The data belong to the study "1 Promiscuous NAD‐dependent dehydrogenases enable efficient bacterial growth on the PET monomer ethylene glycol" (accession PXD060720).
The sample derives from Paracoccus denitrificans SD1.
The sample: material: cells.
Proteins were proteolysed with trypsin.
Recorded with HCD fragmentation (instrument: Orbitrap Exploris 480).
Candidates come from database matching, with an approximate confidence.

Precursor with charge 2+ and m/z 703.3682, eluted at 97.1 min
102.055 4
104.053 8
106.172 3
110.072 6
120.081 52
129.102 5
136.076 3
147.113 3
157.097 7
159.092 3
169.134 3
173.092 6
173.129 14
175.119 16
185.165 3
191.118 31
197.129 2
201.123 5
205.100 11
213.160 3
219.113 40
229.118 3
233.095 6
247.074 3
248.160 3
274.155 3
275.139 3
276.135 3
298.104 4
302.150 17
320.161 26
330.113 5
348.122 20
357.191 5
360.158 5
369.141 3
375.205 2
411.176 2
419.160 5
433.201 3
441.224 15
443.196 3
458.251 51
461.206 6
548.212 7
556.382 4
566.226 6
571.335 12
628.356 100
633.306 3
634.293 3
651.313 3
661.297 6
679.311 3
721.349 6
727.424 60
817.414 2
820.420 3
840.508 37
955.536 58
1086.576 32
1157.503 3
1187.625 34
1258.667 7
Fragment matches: 175.12 -> y1, 458.25 -> y3, 571.34 -> y4, 628.36 -> y5, 727.42 -> y6, 840.51 -> y7, 955.54 -> y8, 1086.58 -> y9, 1187.63 -> y10, 1258.67 -> y11, 219.11 -> b2, 320.16 -> b3, 566.23 -> b5, 679.31 -> b6, 441.22 -> y3-NH3, 302.15 -> b3-H2O, 548.21 -> b5-H2O, 661.30 -> b6-H2O, 191.12 -> a2, 651.31 -> a6, 129.10 -> int VG-CO, 157.10 -> int VG, 173.09 -> int AT, 185.17 -> int LV-CO, 201.12 -> int DL-CO, 205.10 -> int TM-CO, 213.16 -> int LV, 229.12 -> int DL, 233.10 -> int TM, 247.07 -> int MD, 330.11 -> int TMD-H2O, 348.12 -> int TMD, 360.16 -> int MDL, 419.16 -> int ATMD, 461.21 -> int TMDL, 104.05 -> M immonium, 120.08 -> F immonium, 159.09 -> W immonium
Match: FATMDLVGLPWR
Certainty: firm, 99%
Next best: nothing close
Error: -0.4 ppm | Neutral mass: 1404.722 Da